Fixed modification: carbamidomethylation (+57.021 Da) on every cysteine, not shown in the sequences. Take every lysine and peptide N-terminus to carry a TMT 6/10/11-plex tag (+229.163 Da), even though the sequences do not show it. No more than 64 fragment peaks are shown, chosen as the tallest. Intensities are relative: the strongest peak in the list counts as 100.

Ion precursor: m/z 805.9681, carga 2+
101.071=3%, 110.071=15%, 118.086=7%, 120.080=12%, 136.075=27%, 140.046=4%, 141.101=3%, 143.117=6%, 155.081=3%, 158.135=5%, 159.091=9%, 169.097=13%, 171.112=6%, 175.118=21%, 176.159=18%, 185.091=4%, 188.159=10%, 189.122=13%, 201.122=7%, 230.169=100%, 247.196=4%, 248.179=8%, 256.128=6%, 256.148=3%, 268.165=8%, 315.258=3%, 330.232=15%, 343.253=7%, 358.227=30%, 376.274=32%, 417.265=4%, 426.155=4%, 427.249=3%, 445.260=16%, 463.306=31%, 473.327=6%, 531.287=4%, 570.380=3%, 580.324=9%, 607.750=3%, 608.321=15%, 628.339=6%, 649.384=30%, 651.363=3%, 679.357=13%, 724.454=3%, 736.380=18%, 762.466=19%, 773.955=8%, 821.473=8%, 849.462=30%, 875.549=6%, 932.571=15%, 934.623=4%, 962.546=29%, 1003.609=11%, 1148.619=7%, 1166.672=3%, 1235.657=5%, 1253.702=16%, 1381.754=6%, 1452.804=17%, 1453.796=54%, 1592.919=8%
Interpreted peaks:
376.274 → y1 +K
463.306 → y2 +S
649.384 → y3 +W
762.466 → y4 +L
875.549 → y5 +L
932.571 → y6 +G
1003.609 → y7 +A
1166.672 → y8 +Y
1253.702 → y9 +S
358.227 → b1 +Q
445.260 → b2 +S
608.321 → b3 +Y
679.357 → b4 +A
736.380 → b5 +G
849.462 → b6 +L
962.546 → b7 +L
1148.619 → b8 +W
1235.657 → b9 +S
427.249 → b2-H2O
330.232 → a1
417.265 → a2
580.324 → a3
651.363 → a4
821.473 → a6
143.117 → GL-CO internal
171.112 → GL internal
101.071 → imm Q
136.075 → imm Y
159.091 → imm W
230.169 → whole tag
Putative peptide: QSYAGLLWSK, 0.99
Mods: only the fixed ones | Elemental formula: C70[13C]8H121N15[15N]2O19 | Monoisotopic mass: 1609.9234 Da | Precursor mass error: -1.1 ppm | Explained intensity: 63% | Bonds covered: 9 of 9 | Residues whose order the peaks leave open: none

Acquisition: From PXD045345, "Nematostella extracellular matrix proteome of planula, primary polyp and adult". Sample: Nematostella vectensis. Mesoglea decellularized with N-lauryl-sarcosinate and water washes; proteins solubilized in 1 M DTT at 90 °C, TCA precipitated, SP3 trypsin digestion, TMT10plex labelling pooled as TMT9plex, offline high pH RP fractionation, LC-MS/MS on Q Exactive. Sample conditions: material: decellularized mesoglea (extracellular matrix). Proteins were digested with trypsin. The instrument used was Q Exactive.